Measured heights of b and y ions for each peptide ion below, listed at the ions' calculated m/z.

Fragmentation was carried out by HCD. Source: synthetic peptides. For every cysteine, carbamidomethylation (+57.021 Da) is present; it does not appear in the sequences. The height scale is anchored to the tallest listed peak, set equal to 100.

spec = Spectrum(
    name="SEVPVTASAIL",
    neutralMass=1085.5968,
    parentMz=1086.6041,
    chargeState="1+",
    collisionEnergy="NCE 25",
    ions=[
    (955.509,100,"b10"),
    (842.425,93,"b9"),
    (771.461,70,"y8"),
    (684.356,56,"b7"),
    (613.319,19,"b6"),
    (575.340,12,"y6"),
    (870.529,11,"y9"),
    (512.271,9,"b5"),
    (316.150,9,"b3"),
    (413.203,4,"b4"),
    (217.082,4,"b2")
]
)

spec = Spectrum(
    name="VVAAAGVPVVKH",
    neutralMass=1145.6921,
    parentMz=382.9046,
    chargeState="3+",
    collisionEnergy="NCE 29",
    ions=[
    (579.361,100,"y5"),
    (290.184,63,"y5^2"),
    (156.077,44,"y1"),
    (199.144,33,"b2"),
    (284.172,21,"y2"),
    (383.240,20,"y3"),
    (806.488,13,"y8"),
    (735.451,12,"y7"),
    (469.277,10,"b6"),
    (403.748,10,"y8^2"),
    (482.309,9,"y4"),
    (474.785,9,"y10^2"),
    (270.181,8,"b3"),
    (439.266,7,"y9^2"),
    (877.525,3,"y9"),
    (678.430,3,"y6"),
    (341.218,2,"b4"),
    (368.229,2,"y7^2"),
    (339.719,2,"y6^2"),
    (524.319,2,"y11^2"),
    (412.255,1,"b5"),
    (568.345,1,"b7"),
    (665.398,1,"b8"),
    (948.562,1,"y10")
]
)

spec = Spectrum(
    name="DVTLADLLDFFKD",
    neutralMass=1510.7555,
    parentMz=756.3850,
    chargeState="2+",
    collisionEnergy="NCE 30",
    ions=[
    (1083.536,100,"y9"),
    (316.150,81,"b3"),
    (215.103,70,"b2"),
    (1012.499,68,"y8"),
    (262.140,63,"y2"),
    (671.304,43,"y5"),
    (1196.620,36,"y10"),
    (1297.667,35,"y11"),
    (784.388,33,"y6"),
    (728.383,32,"b7"),
    (556.277,30,"y4"),
    (409.208,28,"y3"),
    (897.472,27,"y7"),
    (429.234,23,"b4"),
    (615.298,15,"b6"),
    (500.271,10,"b5"),
    (134.045,7,"y1"),
    (841.467,6,"b8")
]
)

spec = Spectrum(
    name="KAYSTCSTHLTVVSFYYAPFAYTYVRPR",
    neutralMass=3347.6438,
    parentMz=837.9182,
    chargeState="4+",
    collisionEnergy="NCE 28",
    ions=[
    (950.973,100,"y15^2"),
    (1000.507,83,"y16^2"),
    (1100.565,80,"y18^2"),
    (833.922,73,"y13^2"),
    (518.729,58,"b9^2"),
    (625.795,57,"b11^2"),
    (752.391,48,"y12^2"),
    (635.341,46,"y10^2"),
    (1050.041,46,"y17^2"),
    (907.457,43,"y14^2"),
    (1157.107,27,"y19^2"),
    (575.271,26,"b10^2"),
    (675.330,24,"b12^2"),
    (724.864,21,"b13^2"),
    (670.859,20,"y11^2"),
    (899.393,18,"b8"),
    (667.340,15,"y16^3"),
    (200.139,15,"b2"),
    (1269.674,11,"y10"),
    (996.157,10,"y25^3"),
    (175.119,10,"y1"),
    (967.146,10,"y24^3"),
    (923.446,9,"b16^2"),
    (768.380,9,"b14^2"),
    (817.427,9,"y20^3"),
    (1319.676,8,"y22^2"),
    (1040.496,8,"b18^2"),
    (1225.636,6,"y20^2"),
    (272.172,6,"y2"),
    (933.464,6,"y23^3"),
    (1276.160,5,"y21^2"),
    (1399.692,5,"y23^2"),
    (1025.553,5,"y8"),
    (605.307,5,"y14^3"),
    (841.914,5,"b15^2"),
    (1250.583,5,"b11"),
    (363.203,5,"b3"),
    (1172.621,4,"y9")
]
)

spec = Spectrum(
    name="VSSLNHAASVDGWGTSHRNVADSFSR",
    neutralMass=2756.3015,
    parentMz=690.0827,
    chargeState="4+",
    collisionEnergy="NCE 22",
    ions=[
    (717.348,100,"y13^2"),
    (857.741,48,"y24^3"),
    (886.752,37,"y25^3"),
    (559.601,31,"y15^3"),
    (896.411,29,"y16^2"),
    (838.898,23,"y15^2"),
    (187.108,22,"b2"),
    (688.837,22,"y12^2"),
    (682.315,19,"y6"),
    (541.267,19,"b11^2"),
    (692.672,18,"b20^3"),
    (810.387,17,"y14^2"),
    (597.943,17,"y16^3"),
    (683.656,16,"y19^3"),
    (791.036,14,"y22^3"),
    (638.313,13,"y11^2"),
    (638.326,13,"b6"),
    (478.568,12,"y13^3"),
    (753.021,11,"y21^3"),
    (867.432,11,"b9"),
    (662.818,11,"b13^2"),
    (659.977,10,"y18^3"),
    (496.251,8,"y4"),
    (569.778,8,"b12^2"),
    (611.278,8,"y5"),
    (754.693,8,"b22^3"),
    (540.594,8,"y14^3"),
    (780.400,7,"b8"),
    (1081.527,7,"b11"),
    (707.335,7,"y20^3"),
    (594.797,7,"y10^2"),
    (501.267,7,"b5"),
    (716.351,7,"b21^3"),
    (1138.549,6,"b12"),
    (828.730,5,"y23^3"),
    (989.462,5,"y18^2"),
    (966.500,5,"b10"),
    (659.649,5,"b19^3"),
    (434.220,4,"b9^2"),
    (526.268,4,"y9^2"),
    (483.754,4,"b10^2"),
    (390.704,4,"b8^2"),
    (630.966,4,"y17^3"),
    (175.119,3,"y1"),
    (425.878,3,"y11^3"),
    (274.140,2,"b3")
]
)

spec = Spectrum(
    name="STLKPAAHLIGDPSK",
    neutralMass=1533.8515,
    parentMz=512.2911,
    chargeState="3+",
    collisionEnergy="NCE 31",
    ions=[
    (331.198,100,"y3"),
    (602.838,63,"b12^2"),
    (403.730,52,"b8^2"),
    (553.304,41,"y11^2"),
    (147.113,33,"y1"),
    (616.330,30,"y6"),
    (460.272,25,"b9^2"),
    (503.246,24,"y5"),
    (669.393,21,"b7"),
    (617.351,19,"y12^2"),
    (729.414,17,"y7"),
    (234.145,12,"y2"),
    (189.087,9,"b2"),
    (806.452,9,"b8"),
    (516.814,9,"b10^2"),
    (433.740,4,"y8^2"),
    (545.324,4,"b11^2"),
    (673.893,4,"y13^2"),
    (651.364,4,"b13^2"),
    (1105.600,3,"y11"),
    (469.259,2,"y9^2")
]
)

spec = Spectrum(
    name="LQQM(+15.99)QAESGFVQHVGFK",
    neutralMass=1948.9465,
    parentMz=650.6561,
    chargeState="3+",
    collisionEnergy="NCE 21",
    ions=[
    (854.909,100,"y15^2"),
    (645.302,60,"b5"),
    (242.150,52,"b2"),
    (790.880,23,"y14^2"),
    (553.293,12,"y10^2"),
    (715.389,10,"y6"),
    (717.362,10,"y13^2"),
    (653.333,9,"y12^2"),
    (814.457,8,"y7"),
    (370.208,8,"b3"),
    (617.814,7,"y11^2"),
    (351.203,6,"y3"),
    (587.330,6,"y5"),
    (1105.579,5,"y10"),
    (407.732,5,"y7^2"),
    (989.436,4,"b9"),
    (800.383,4,"b14^2"),
    (509.777,4,"y9^2"),
    (845.382,4,"b7"),
    (147.113,4,"y1"),
    (517.244,4,"b4"),
    (750.849,3,"b13^2"),
    (481.266,3,"y8^2"),
    (1018.547,3,"y9"),
    (450.271,3,"y4"),
    (918.939,3,"y16^2"),
    (961.525,2,"y8"),
    (902.428,2,"b16^2"),
    (1136.504,2,"b10"),
    (828.894,2,"b15^2"),
    (358.198,1,"y6^2"),
    (932.414,1,"b8"),
    (294.181,1,"y2"),
    (1235.573,1,"b11"),
    (1234.621,1,"y11")
]
)

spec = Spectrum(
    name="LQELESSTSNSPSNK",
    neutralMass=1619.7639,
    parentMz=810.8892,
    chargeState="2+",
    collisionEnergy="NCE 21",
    ions=[
    (888.431,100,"b8"),
    (1008.459,82,"y10"),
    (242.150,76,"b2"),
    (1379.629,69,"y13"),
    (445.241,60,"y4"),
    (371.193,59,"b3"),
    (1137.502,55,"y11"),
    (921.427,38,"y9"),
    (1250.586,35,"y12"),
    (484.277,28,"b4"),
    (532.273,26,"y5"),
    (1176.538,25,"b11"),
    (646.315,17,"y6"),
    (834.395,16,"y8"),
    (754.347,15,"y14^2"),
    (733.348,14,"y7"),
    (613.319,14,"b5"),
    (690.318,11,"y13^2"),
    (147.113,10,"y1")
]
)

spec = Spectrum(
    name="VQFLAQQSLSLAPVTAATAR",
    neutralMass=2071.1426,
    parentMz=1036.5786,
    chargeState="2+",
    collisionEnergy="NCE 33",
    ions=[
    (786.447,100,"y8"),
    (1057.600,83,"y11"),
    (857.484,77,"y9"),
    (1257.716,65,"y13"),
    (228.134,62,"b2"),
    (375.203,54,"b3"),
    (970.568,39,"y10"),
    (1385.775,35,"y14"),
    (1170.684,32,"y12"),
    (1513.833,23,"y15"),
    (1584.870,19,"y16"),
    (559.324,13,"b5"),
    (590.326,12,"y6"),
    (175.119,11,"y1"),
    (418.241,11,"y4"),
    (488.287,10,"b4"),
    (489.278,8,"y5"),
    (815.441,8,"b7"),
    (687.382,8,"b6"),
    (347.204,7,"y3"),
    (902.473,2,"b8"),
    (246.156,2,"y2"),
    (689.394,2,"y7"),
    (1697.954,2,"y17")
]
)

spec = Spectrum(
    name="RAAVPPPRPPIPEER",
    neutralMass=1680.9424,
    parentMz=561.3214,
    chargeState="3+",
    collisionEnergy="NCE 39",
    ions=[
    (398.251,100,"b4"),
    (837.446,85,"y7"),
    (175.119,80,"y1"),
    (304.162,74,"y2"),
    (423.259,47,"b8^2"),
    (740.394,38,"y6"),
    (642.857,37,"y11^2"),
    (689.901,35,"b13^2"),
    (530.257,29,"y4"),
    (763.428,27,"y14^2"),
    (419.227,23,"y7^2"),
    (248.156,20,"b5^2"),
    (576.854,20,"b11^2"),
    (754.423,15,"b14^2"),
    (299.183,10,"b3"),
    (727.909,10,"y13^2"),
    (594.330,9,"y10^2"),
    (495.304,8,"b5"),
    (689.409,7,"b7"),
    (692.391,6,"y12^2"),
    (471.785,5,"b9^2"),
    (545.804,5,"y9^2"),
    (296.682,4,"b6^2"),
    (592.357,3,"b6"),
    (1090.600,2,"y9"),
    (520.312,2,"b10^2"),
    (433.204,2,"y3"),
    (228.146,2,"b2"),
    (625.380,2,"b12^2"),
    (1284.706,2,"y11"),
    (370.701,2,"y6^2")
]
)

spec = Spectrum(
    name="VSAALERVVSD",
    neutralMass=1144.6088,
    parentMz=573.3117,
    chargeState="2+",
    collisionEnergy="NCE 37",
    ions=[
    (959.516,100,"y9"),
    (817.441,100,"y7"),
    (221.077,99,"y2"),
    (1046.548,91,"y10"),
    (888.479,90,"y8"),
    (187.108,78,"b2"),
    (704.357,74,"y6"),
    (727.410,45,"b7"),
    (826.478,42,"b8"),
    (575.315,39,"y5"),
    (134.045,34,"y1"),
    (258.145,28,"b3"),
    (925.547,19,"b9"),
    (329.182,18,"b4"),
    (364.208,14,"b7^2"),
    (571.309,7,"b6"),
    (320.145,4,"y3"),
    (442.266,4,"b5"),
    (409.224,2,"y7^2"),
    (413.743,1,"b8^2"),
    (1012.579,1,"b10")
]
)

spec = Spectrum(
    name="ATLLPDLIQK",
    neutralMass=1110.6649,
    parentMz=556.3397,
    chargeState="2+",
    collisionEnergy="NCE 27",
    ions=[
    (713.419,100,"y6"),
    (826.503,20,"y7"),
    (286.176,16,"b3"),
    (939.587,13,"y8"),
    (357.213,9,"y6^2"),
    (399.260,8,"b4"),
    (173.092,6,"b2"),
    (413.755,3,"y7^2"),
    (501.340,3,"y4"),
    (275.171,3,"y2"),
    (388.255,1,"y3"),
    (616.366,1,"y5"),
    (147.113,1,"y1"),
    (724.424,1,"b7"),
    (520.821,1,"y9^2"),
    (1040.635,1,"y9"),
    (470.297,1,"y8^2"),
    (965.567,1,"b9"),
    (837.508,1,"b8")
]
)

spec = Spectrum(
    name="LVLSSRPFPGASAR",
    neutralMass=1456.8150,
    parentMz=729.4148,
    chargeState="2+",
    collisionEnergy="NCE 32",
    ions=[
    (802.421,100,"y8"),
    (213.160,50,"b2"),
    (175.119,50,"y1"),
    (656.409,30,"b6"),
    (558.299,23,"y6"),
    (1283.711,15,"b13"),
    (900.530,11,"b8"),
    (479.764,10,"y9^2"),
    (623.339,10,"y12^2"),
    (523.281,10,"y10^2"),
    (326.244,9,"b3"),
    (1125.641,9,"b11"),
    (1212.674,6,"b12"),
    (413.276,5,"b4")
]
)